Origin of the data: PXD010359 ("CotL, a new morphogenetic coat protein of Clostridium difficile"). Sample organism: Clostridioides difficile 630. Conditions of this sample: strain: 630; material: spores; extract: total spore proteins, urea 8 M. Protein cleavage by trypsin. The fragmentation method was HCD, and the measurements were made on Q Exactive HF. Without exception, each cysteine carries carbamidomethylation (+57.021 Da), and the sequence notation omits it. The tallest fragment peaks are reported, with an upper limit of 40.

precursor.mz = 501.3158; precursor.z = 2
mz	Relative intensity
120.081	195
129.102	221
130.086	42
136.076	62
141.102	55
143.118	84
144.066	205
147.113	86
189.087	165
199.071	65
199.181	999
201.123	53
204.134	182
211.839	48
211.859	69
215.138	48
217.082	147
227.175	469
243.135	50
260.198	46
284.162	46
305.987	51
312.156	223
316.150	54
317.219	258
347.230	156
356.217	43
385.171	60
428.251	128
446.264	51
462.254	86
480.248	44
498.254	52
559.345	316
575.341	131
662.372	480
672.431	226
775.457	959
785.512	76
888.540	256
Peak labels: 129.102: y1-H2O, 130.086: y1-NH3, 147.113: y1, 199.181: a2, 201.123: internal-IS, 227.175: b2, 260.198: y2, 316.150: internal-SID, 347.230: y3, 462.254: y4, 575.341: y5, 662.372: y6, 775.457: y7, 888.540: y8
Matches: {"ILISIDSLK": "99%"}
Modified residues: none; Formula: C46H84N10O14; Theoretical neutral mass: 1000.6168 Da; Backbone bonds with an ion: 8 of 8; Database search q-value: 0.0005; Source protein: Glycerate kinase (garK, Q184S0); Stretches of unproven order: none